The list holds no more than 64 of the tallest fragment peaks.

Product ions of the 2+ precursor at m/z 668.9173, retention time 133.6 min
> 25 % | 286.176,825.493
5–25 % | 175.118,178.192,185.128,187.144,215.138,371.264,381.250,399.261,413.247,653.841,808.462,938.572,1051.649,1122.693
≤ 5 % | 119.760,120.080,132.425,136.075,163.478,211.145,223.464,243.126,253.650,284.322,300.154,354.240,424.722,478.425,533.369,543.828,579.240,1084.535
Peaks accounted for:
- 175.118: y1
- 185.128: int LA
- 187.144: a2
- 211.145: int LP
- 215.138: b2
- 286.176: b3
- 371.264: a4
- 381.250: b4-H2O
- 399.261: b4
- 413.247: y7++
- 808.462: y7-NH3
- 825.493: y7
- 938.572: y8
- 1051.649: y9
- 1122.693: y10
Sequence: TLALLPLLQQAR [very likely, 90%]
Monoisotopic mass: 1335.8238 Da
Explained intensity: 75%
Cleavages seen: 5 of 11
Protein match: Retinol dehydrogenase 5 (RDH5, Q92781)
Protein positions: 144-155
Species: Homo sapiens
Measured neutral mass: 1335.820 Da
Peptide ends: one end was not made by the enzyme
Residues whose order the peaks leave open: T1-L2, P6-A11

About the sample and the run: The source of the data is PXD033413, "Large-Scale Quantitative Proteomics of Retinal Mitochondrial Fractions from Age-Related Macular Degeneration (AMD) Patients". Biological source: Homo sapiens. Protein cleavage by trypsin. Spectrometer: Orbitrap Fusion Lumos.